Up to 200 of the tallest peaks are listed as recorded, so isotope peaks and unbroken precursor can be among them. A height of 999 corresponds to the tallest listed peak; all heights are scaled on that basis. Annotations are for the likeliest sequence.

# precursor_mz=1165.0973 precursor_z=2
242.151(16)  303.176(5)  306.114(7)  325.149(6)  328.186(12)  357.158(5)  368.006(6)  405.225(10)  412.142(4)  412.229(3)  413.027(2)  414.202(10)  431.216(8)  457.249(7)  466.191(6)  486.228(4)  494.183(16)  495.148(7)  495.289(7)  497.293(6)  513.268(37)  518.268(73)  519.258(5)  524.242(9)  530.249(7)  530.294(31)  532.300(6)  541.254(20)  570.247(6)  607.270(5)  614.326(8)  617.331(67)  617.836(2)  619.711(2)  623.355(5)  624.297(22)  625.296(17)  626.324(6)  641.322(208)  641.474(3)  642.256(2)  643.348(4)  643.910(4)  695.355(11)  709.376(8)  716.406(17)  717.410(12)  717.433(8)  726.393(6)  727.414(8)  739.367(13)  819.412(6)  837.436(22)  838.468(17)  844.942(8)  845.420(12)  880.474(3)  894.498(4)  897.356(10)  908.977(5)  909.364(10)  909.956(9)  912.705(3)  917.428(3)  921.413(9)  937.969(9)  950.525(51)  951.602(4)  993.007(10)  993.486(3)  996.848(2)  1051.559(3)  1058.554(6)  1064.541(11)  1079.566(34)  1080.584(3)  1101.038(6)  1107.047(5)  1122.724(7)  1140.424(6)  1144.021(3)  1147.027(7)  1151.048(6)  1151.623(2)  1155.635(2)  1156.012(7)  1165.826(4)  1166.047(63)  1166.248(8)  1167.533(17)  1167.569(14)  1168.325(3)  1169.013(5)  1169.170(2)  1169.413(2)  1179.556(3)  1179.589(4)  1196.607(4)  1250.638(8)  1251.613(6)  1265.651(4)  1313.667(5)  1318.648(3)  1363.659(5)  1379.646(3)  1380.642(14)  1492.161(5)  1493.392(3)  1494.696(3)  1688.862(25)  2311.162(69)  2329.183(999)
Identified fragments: 303.176 -> y2 +QR, 518.268 -> y4 +NT, 617.331 -> y5 +V, 716.406 -> y6 +V, 1064.541 -> y9 +ANY, 1179.556 -> y10 +D, 1379.646 -> y12 +EA, 1688.862 -> y15 +PVI, 844.942 -> y15^2, 328.186 -> b3 +VDL, 513.268 -> b5 +QG, 641.322 -> b6 +Q, 837.436 -> b8 +PV, 950.525 -> b9 +I, 1079.566 -> b10 +E, 1265.651 -> b12 +AD, 993.007 -> y18-17^2, 1107.047 -> y20-17^2, 624.297 -> b6-17, 1318.648 -> b13-18, 625.296 -> b6-17 M+1, 717.410 -> y6 M+1
Peptide candidates: {"VDLQGQPVIEADANYVVNTQR": 0.99}
Modified residues: none | Molecular formula: C100H161N29O35 | Calculated monoisotopic mass: 2328.1710 Da | Error: +3.9 ppm | Share of listed intensity explained: 27% | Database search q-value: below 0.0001 | Organism: Flavobacterium johnsoniae | Order not shown by the fragments: V1-L3, Q4-G5, P7-V8, A13-Y15, N18-T19, Q20-R21

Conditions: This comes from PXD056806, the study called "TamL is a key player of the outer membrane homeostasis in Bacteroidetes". The sample was prepared from Flavobacterium johnsoniae. Sample conditions: medium: CYE medium. The proteins had been digested by trypsin. Spectra were acquired on timsTOF Pro.